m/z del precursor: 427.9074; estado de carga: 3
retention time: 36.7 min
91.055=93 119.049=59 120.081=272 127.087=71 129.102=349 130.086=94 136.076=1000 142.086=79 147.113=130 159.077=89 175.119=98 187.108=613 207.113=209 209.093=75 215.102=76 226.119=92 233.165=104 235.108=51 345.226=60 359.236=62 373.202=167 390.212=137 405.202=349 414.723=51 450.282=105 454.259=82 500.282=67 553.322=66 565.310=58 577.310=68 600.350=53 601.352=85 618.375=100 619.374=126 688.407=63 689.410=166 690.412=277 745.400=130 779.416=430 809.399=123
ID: IFNKPEAHIGR (near certain, 99%)
Formula: C58H92N18O15
Monoisotopic mass: 1280.6990 Da
Precursor error: +1.1 ppm
Share of listed intensity explained: 20%
Bond coverage: 6 of 10
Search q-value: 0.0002
Organism: Segatella baroniae
Observed mass: 1280.700 Da
Order not fixed by the main ion series: I1-N3, A7-H8, I9-G10
Assigned peaks:
mz,ion
779.416,y7+
120.081,immonium F
390.212,y7++
233.165,a2+
175.119,y1+
454.259,y8++
553.322,y5+
345.226,y3+
600.350,b5+

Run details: Organism(s): Segatella baroniae B14. Digestion of the proteins employed trypsin. Acquired on Q Exactive HF with HCD.